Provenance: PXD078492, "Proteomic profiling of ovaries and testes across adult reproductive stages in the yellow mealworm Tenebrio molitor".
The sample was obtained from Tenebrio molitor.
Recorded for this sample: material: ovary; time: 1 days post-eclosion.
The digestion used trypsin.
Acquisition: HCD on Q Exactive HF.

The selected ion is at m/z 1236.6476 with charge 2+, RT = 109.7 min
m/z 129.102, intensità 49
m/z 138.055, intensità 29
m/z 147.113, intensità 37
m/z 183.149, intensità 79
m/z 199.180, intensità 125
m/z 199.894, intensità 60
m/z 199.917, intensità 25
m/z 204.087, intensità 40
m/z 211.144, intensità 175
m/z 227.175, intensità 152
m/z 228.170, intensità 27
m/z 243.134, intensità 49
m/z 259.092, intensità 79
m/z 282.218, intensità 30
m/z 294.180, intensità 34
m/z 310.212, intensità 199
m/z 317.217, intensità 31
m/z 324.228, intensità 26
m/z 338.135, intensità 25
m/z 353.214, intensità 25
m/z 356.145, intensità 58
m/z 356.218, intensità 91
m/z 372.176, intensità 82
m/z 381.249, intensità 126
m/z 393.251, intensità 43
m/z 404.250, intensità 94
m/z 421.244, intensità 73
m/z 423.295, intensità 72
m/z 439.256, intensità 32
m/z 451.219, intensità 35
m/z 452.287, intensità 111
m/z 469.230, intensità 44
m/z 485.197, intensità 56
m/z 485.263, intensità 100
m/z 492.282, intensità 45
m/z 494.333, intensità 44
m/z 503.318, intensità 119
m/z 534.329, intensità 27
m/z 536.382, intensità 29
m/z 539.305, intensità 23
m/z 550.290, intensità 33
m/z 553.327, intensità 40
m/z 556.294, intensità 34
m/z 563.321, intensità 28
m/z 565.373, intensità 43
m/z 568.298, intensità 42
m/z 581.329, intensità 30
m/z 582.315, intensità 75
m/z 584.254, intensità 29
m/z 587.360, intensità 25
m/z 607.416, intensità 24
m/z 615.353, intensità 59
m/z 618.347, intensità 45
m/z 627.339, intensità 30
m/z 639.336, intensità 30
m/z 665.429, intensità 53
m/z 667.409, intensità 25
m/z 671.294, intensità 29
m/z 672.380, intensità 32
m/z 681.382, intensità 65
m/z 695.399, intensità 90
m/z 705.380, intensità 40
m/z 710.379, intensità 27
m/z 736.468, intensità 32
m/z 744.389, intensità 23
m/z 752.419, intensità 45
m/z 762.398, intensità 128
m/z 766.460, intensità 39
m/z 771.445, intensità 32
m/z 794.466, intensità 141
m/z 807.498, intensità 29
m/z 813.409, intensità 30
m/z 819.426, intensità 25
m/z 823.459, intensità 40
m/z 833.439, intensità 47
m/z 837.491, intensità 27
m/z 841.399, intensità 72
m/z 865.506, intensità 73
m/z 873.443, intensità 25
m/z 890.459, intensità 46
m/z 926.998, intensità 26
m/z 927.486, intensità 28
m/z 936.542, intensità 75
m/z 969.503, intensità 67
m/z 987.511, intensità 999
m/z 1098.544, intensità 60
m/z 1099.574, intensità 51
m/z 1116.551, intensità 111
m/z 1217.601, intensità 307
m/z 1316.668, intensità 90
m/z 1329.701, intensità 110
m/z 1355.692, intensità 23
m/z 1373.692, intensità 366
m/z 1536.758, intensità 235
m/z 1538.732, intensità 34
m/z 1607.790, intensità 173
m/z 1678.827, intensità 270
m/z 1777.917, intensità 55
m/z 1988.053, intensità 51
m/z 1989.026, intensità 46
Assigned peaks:
ion	m/z
y1-H2O	129.102
y1	147.113
int PL-CO	183.149
a2	199.180
int PL	211.144
b2	227.175
int LE	243.134
int EE	259.092
int PLV	310.212
y3	317.217
int EEP-H2O	338.135
int EEP	356.145
b3	356.218
int LEE	372.176
int PLVA	381.249
y4	404.250
int EPLV	439.256
int PLVAA	452.287
int LEEP	469.230
int PGAGSD	485.197
b4	485.263
y5	503.318
b5	582.315
int PLVAAY	615.353
y6	618.347
b6	695.399
y7	705.380
y8-H2O	744.389
y8	762.398
b7	794.466
y9	833.439
b8	865.506
y10	890.459
b9	936.542
y11-H2O	969.503
y11	987.511
y12-H2O	1098.544
y12	1116.551
y13	1217.601
y14	1316.668
y15-H2O	1355.692
y15	1373.692
y16	1536.758
y17	1607.790
y18	1678.827
y19	1777.917
y21	1988.053
Candidates:
1. LLEEPLVAAYGVTEPGAGSDVSGIK, 99%
Elemental formula: C110H178N26O38; Calculated monoisotopic mass: 2471.2795 Da; Precursor error: +0.4 ppm; From protein: Medium-chain specific acyl-CoA dehydrogenase, mitochondrial (GEV33_010775, A0A8J6L9G6); Location: 143-167; Taxon: Tenebrio molitor; Order not fixed by the main ion series: G23-I24